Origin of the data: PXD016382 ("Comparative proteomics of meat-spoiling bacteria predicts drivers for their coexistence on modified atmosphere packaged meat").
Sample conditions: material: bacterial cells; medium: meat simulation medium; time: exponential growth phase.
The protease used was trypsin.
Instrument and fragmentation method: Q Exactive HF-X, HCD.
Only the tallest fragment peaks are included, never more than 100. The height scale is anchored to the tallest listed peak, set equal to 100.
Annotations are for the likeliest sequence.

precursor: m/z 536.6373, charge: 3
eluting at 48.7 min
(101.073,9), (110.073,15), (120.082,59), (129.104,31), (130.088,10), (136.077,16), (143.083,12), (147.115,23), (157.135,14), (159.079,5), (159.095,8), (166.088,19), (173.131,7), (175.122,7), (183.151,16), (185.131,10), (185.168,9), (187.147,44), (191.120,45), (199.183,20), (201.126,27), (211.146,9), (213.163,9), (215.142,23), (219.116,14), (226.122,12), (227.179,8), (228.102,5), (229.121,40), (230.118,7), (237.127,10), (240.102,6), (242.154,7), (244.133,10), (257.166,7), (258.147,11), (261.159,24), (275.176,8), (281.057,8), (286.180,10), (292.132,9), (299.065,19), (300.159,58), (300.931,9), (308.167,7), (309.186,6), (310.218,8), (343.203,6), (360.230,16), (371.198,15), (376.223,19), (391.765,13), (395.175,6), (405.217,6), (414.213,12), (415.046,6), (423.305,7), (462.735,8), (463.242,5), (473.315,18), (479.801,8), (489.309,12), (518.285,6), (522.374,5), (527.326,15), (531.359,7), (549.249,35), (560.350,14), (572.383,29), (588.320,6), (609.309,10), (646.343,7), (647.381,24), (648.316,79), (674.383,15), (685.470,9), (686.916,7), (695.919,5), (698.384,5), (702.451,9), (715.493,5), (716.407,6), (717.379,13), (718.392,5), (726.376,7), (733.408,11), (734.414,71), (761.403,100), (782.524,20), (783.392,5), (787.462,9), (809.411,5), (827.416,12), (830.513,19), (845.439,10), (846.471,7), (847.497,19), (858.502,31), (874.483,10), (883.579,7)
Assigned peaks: 147.115 -> y1, 275.176 -> y2, 376.223 -> y3, 489.309 -> y4, 560.350 -> y5, 647.381 -> y6, 734.414 -> y7, 847.497 -> y8, 549.249 -> b4, 648.316 -> b5, 761.403 -> b6, 874.483 -> b7, 129.104 -> y1-H2O, 130.088 -> y1-NH3, 257.166 -> y2-H2O, 258.147 -> y2-NH3, 716.407 -> y7-H2O, 717.379 -> y7-NH3, 733.408 -> a6, 286.180 -> int ALT, 343.203 -> int LTQ, 101.073 -> imm(Q), 136.077 -> imm(Y)
Top candidate: NRYDVLISSALTQK
Match probability: 0.99
Could also be: none close
Calculated monoisotopic mass: 1606.8679 Da; Error: +13.8 ppm
Likely also present: AFEQHLTPIVIVNK [z=3] - 219.116 -> b2, 261.159 -> y2, 360.230 -> y3, 473.315 -> y4, 572.383 -> y5, 685.470 -> y6, 782.524 -> y7, 827.416 -> b7